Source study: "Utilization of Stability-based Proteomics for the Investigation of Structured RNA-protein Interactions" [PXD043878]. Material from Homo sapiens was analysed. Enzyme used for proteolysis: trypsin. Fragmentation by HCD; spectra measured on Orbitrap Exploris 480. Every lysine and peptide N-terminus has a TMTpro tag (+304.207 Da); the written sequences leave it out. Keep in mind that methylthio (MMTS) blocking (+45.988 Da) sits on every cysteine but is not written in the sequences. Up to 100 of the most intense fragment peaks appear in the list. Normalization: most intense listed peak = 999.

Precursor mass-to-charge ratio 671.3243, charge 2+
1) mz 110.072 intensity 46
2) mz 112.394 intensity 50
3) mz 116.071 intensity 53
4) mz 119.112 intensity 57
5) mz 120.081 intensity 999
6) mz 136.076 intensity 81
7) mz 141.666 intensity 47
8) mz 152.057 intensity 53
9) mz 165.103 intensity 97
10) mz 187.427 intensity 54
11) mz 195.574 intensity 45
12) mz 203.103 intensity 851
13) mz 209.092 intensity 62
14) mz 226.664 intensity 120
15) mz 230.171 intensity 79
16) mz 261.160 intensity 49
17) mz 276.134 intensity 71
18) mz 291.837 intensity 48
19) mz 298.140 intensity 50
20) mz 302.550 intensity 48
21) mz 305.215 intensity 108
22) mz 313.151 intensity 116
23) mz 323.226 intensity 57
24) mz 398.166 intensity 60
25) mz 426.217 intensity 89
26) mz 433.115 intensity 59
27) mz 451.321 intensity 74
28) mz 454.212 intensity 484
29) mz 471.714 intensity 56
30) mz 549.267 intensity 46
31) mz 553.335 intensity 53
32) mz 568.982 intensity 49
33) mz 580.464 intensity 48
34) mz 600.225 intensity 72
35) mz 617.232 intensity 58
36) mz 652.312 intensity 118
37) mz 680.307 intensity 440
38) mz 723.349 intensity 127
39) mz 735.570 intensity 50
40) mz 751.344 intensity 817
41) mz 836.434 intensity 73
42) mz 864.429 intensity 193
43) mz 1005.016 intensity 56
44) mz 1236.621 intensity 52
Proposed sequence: CPEALFQPS
Chance of being right: 75%
Also possible: CPEAIFQPS 25%
The I/L forms fit the peaks equally well.
Precursor neutral mass: 1340.634 Da
Fragment matches (best match): 120.081 [imm F], 203.103 [y2], 261.160 [internal LF], 276.134 [internal FQ], 298.140 [internal PEA], 305.215 [cleaved tag], 313.151 [y3-H2O], 426.217 [a1], 454.212 [b1], 652.312 [a3], 680.307 [b3], 723.349 [a4], 751.344 [b4], 836.434 [a5], 864.429 [b5]